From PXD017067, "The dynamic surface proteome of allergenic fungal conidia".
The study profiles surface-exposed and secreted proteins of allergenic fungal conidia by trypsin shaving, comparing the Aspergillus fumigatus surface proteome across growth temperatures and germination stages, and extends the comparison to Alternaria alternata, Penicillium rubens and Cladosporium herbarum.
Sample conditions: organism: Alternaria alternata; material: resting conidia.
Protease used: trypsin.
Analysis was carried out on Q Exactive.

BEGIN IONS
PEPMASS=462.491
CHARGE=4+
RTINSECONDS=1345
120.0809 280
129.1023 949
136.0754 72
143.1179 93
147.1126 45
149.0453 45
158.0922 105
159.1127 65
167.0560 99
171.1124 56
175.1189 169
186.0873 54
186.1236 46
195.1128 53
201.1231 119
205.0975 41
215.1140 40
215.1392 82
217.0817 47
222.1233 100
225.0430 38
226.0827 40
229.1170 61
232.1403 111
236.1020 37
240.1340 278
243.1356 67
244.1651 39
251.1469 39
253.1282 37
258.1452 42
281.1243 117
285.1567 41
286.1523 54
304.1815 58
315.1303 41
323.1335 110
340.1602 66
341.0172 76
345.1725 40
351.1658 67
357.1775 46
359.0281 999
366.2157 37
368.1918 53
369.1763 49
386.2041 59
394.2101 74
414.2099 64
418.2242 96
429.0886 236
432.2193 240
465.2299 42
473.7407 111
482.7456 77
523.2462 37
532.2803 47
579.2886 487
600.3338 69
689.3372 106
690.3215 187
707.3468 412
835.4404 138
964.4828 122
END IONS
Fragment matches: imm(F) = 120.0809, y1-NH3 = 158.0922, y1 = 175.1189, y2-NH3 = 215.1140, y2 = 232.1403, internal NAV = 285.1567, y3-NH3 = 286.1523, internal ENA = 315.1303, b4-NH3 = 340.1602, y6-H2O^2+ = 345.1725, internal IEN = 357.1775, internal EKQ-H2O = 368.1918, internal EKQ = 386.2041, y4-H2O = 414.2099, y7^2+ = 418.2242, y4 = 432.2193, y8-H2O^2+ = 473.7407, y8^2+ = 482.7456, y9^2+ = 532.2803, y5 = 579.2886, y12^2+ = 689.3372, y6-NH3 = 690.3215, y6 = 707.3468, y7 = 835.4404, y8 = 964.4828
What it could be:
* NGGKIENAVEKQFEAGR (0.99)
PTMs: none
Chemical formula: C78H127N25O27
Calculated monoisotopic mass: 1845.9333 Da
Backbone bonds with an ion: 9 of 16
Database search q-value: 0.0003
Source protein: 40S ribosomal protein S8 (AA0117_g7983, A0A177E1U9)